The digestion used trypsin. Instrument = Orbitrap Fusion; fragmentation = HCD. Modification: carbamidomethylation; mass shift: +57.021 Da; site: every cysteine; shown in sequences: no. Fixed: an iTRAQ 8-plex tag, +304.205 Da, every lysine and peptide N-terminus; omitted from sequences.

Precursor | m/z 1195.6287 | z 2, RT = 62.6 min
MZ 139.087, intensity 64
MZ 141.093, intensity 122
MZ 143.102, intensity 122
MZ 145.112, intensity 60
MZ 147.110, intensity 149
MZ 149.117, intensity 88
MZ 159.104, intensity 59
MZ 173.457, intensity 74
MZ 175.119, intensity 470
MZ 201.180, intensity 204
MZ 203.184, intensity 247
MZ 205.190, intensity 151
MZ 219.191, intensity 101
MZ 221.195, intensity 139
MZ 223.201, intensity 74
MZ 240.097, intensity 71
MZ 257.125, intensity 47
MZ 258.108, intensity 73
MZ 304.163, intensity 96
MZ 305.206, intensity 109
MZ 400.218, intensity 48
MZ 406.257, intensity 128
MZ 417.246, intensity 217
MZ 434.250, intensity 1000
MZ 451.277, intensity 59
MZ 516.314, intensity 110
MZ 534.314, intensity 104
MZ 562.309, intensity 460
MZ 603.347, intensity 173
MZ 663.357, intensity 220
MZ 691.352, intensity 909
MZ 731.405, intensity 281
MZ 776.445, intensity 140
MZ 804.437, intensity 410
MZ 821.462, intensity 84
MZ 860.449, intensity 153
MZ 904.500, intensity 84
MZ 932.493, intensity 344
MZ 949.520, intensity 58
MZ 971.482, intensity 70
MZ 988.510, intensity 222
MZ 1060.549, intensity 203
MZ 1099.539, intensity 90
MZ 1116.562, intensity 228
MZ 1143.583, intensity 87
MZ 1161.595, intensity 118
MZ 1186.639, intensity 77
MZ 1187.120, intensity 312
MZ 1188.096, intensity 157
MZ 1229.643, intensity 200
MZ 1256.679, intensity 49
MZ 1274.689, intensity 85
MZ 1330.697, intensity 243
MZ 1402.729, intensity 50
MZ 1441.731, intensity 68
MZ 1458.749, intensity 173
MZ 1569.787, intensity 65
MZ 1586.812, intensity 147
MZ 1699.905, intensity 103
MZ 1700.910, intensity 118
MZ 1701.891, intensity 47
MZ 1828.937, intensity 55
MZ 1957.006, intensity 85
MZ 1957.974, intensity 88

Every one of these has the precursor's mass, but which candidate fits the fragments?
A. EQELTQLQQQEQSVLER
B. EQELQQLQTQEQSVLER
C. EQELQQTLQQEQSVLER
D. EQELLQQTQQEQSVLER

It is C, EQELQQTLQQEQSVLER.

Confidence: 99%
Peak annotations: y1 = 175.119, int. QE-18 = 240.097, int. QQ = 257.125, int. QE = 258.108, y2 = 304.163, y3-17 = 400.218, a1 = 406.257, y3 = 417.246, b1 = 434.250, y4 = 516.314, a2 = 534.314, b2 = 562.309, y5 = 603.347, a3 = 663.357, b3 = 691.352, y6 = 731.405, a4 = 776.445, b4 = 804.437, y7 = 860.449, a5 = 904.500, b5 = 932.493, y8-17 = 971.482, y8 = 988.510, b6 = 1060.549, y9-17 = 1099.539, y9 = 1116.562, b7-18 = 1143.583, b7 = 1161.595, prec-18^2+ = 1186.639, prec-17^2+ = 1187.120, y10 = 1229.643, b8-18 = 1256.679, b8 = 1274.689, y11 = 1330.697, b9 = 1402.729, y12-17 = 1441.731, y12 = 1458.749, y13-17 = 1569.787, y13 = 1586.812, y14 = 1699.905, y14 M+1 = 1700.910, y15 = 1828.937, y16 = 1957.006